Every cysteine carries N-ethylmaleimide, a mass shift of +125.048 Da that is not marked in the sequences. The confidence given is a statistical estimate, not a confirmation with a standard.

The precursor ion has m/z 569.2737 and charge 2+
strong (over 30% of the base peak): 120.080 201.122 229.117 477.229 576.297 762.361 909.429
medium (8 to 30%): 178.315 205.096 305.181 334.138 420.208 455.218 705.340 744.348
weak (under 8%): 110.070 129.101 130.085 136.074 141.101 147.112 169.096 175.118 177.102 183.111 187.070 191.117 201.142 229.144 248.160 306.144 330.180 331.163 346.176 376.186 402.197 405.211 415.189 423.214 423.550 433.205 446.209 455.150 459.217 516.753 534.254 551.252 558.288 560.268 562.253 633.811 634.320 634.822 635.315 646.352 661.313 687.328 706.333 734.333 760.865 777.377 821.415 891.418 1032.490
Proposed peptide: DLFGEVGDGTK (99%)
Species: Rhodotorula toruloides; Observed mass: 1136.533 Da
What each peak is: imm(F) = 120.080 | y1-18 = 129.101 | y1-17 = 130.085 | y1 = 147.112 | internal FG-28 = 177.102 | internal GE = 187.070 | a2 = 201.122 | internal FG = 205.096 | b2 = 229.117 | y2 = 248.160 | y3 = 305.181 | internal FGE = 334.138 | b3 = 376.186 | y4-18 = 402.197 | a4 = 405.211 | y4 = 420.208 | b4 = 433.205 | y9-18^2 = 446.209 | y9^2 = 455.218 | y5-18 = 459.217 | y5 = 477.229 | a5 = 534.254 | y6-18 = 558.288 | precursor-18^2 = 560.268 | b5 = 562.253 | y6 = 576.297 | b6 = 661.313 | y7-18 = 687.328 | y7 = 705.340 | y8-18 = 744.348 | y8 = 762.361 | y9-18 = 891.418 | y9 = 909.429

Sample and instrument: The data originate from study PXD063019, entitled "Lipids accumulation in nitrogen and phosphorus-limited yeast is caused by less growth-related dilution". Species in the dataset: Yarrowia lipolytica and Rhodotorula toruloides. Conditions of this sample: strain: IFO0880; material: cells; method: label-free data-dependent acquisition, Orbitrap Fusion Lumos. The protease used was trypsin. Peptide fragmentation: HCD.